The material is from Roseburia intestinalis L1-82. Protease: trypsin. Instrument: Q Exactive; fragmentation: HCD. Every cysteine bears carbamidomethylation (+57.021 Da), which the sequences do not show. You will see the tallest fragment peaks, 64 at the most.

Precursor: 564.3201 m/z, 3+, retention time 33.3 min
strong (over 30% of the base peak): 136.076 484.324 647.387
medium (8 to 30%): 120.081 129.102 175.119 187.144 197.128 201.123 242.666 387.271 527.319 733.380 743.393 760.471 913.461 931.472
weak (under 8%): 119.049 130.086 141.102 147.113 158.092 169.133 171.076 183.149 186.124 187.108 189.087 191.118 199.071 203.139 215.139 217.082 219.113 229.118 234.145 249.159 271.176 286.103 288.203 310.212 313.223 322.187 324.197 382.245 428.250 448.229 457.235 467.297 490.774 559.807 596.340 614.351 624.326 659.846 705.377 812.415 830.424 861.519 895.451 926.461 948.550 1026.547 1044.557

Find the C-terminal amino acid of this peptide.
It is arginine (R).

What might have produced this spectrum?
KAIDVSESTLYPVLR
Certainty: very high

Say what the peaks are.
484.324 -> y4; 647.387 -> y5; 136.076 -> imm. Y; 201.123 -> ID-CO internal; 242.666 -> y4^2; 175.119 -> y1; 760.471 -> y6; 913.461 -> b9-H2O; 931.472 -> b9; 527.319 -> b5; 187.144 -> TL-CO internal; 197.128 -> PV internal; 387.271 -> y3; 743.393 -> b7; 169.133 -> PV-CO internal; 812.415 -> b8-H2O; 1044.557 -> b10; 229.118 -> ID internal; 288.203 -> y2; 271.176 -> y2-NH3; 199.071 -> SE-H2O internal; 428.250 -> b4; 614.351 -> b6; 467.297 -> y4-NH3; 217.082 -> SE internal; 596.340 -> b6-H2O; 215.139 -> TL internal; 1026.547 -> b10-H2O; 861.519 -> y7; 324.197 -> y5^2; 948.550 -> y8; 171.076 -> ST-H2O internal; 830.424 -> b8; 313.223 -> b3; 187.108 -> VS internal; 310.212 -> PVL internal; 158.092 -> y1-NH3; 189.087 -> ST internal; 457.235 -> b9-H2O^2

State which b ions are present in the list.
b3, b4, b5, b6, b7, b8, b9 and b10.

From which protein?
Transcriptional regulator, PadR family (RIL182_01084, C7G6H6), residues 36 to 50.